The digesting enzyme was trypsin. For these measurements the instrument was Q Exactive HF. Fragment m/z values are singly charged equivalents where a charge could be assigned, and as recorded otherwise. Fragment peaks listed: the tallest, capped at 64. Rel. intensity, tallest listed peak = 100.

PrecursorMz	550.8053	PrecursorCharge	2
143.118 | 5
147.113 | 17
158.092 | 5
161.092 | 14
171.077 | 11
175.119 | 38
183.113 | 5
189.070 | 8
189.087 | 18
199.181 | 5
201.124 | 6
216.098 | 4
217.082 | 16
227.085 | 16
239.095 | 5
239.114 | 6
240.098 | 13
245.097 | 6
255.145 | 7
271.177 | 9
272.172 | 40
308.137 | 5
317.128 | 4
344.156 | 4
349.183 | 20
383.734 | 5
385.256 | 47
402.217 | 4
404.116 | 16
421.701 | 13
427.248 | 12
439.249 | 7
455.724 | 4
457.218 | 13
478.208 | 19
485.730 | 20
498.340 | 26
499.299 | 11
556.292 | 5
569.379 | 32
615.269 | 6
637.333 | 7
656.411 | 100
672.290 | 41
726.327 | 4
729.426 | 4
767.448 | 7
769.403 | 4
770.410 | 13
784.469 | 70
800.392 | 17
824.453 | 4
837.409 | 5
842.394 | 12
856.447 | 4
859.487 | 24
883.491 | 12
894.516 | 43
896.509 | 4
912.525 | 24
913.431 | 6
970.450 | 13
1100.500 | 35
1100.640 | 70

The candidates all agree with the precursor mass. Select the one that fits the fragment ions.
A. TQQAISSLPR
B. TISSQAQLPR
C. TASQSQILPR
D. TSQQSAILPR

Answer: D

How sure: 0.99
Peaks accounted for: 175.119 y1 | 272.172 y2 | 385.256 y3 | 498.340 y4 | 569.379 y5 | 656.411 y6 | 784.469 y7 | 912.525 y8 | 189.087 b2 | 158.092 y1-NH3 | 255.145 y2-NH3 | 767.448 y7-NH3 | 383.734 y7-H2O++ | 894.516 y8-H2O | 171.077 b2-H2O | 161.092 a2 | 216.098 internal SQ | 344.156 internal SQQ